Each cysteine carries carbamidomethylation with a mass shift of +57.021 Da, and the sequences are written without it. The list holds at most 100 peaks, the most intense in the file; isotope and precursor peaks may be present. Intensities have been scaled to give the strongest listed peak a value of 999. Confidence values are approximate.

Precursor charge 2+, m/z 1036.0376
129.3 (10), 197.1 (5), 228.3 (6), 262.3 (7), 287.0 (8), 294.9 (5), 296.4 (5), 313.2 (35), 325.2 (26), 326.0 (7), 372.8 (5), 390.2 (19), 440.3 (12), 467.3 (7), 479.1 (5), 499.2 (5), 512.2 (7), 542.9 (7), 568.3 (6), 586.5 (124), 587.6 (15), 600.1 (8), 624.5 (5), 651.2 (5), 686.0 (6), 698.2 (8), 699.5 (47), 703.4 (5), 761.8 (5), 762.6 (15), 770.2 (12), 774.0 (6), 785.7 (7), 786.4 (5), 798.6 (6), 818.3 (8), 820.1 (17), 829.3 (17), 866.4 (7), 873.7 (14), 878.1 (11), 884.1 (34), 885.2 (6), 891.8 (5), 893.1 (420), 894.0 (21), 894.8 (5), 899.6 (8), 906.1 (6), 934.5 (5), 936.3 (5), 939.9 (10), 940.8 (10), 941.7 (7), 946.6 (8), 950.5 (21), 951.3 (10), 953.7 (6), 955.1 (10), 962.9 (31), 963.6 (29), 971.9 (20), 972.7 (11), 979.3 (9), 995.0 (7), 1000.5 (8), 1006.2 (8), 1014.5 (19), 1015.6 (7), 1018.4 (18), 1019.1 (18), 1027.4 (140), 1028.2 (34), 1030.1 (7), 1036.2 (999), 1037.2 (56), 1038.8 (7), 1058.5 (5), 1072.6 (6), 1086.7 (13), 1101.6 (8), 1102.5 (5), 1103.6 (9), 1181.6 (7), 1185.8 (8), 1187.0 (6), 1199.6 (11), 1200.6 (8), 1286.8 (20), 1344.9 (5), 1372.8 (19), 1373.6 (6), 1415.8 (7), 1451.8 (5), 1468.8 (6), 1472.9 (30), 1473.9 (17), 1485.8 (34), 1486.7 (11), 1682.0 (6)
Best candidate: NGDPSKGETNTATVLPVKDK, 99%
Formula: C87H147N25O33; Intensity explained: 35%; Bond coverage: 9 of 19; Observed mass: 2070.061 Da; Residues whose order the peaks leave open: P4-K6, G7-E8, T9-A12, T13-V14, P16-V17, K18-K20
Matched peaks:
893.1  y17(2+)
1027.4  precursor-18(2+)
586.5  y5
699.5  y6
1485.8  b15
884.1  y17-18(2+)
1472.9  y14
950.5  y18(2+)
1286.8  y12
1372.8  b14
390.2  y3
1473.9  y14 isotope
587.6  y5 isotope
1486.7  b15 isotope
129.3  y1-18
979.3  y19(2+)
899.6  y8

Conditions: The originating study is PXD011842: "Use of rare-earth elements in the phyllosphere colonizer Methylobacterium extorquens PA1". Sample source (organism): Methylorubrum extorquens PA1. Conditions of this sample: strain: PA1; material: bacterial cells; setting: in planta (Arabidopsis thaliana phyllosphere). Digest: trypsin. Peptides were fragmented with HCD and the spectra were recorded on Orbitrap Fusion. Fragment m/z values are accurate only to about 0.5.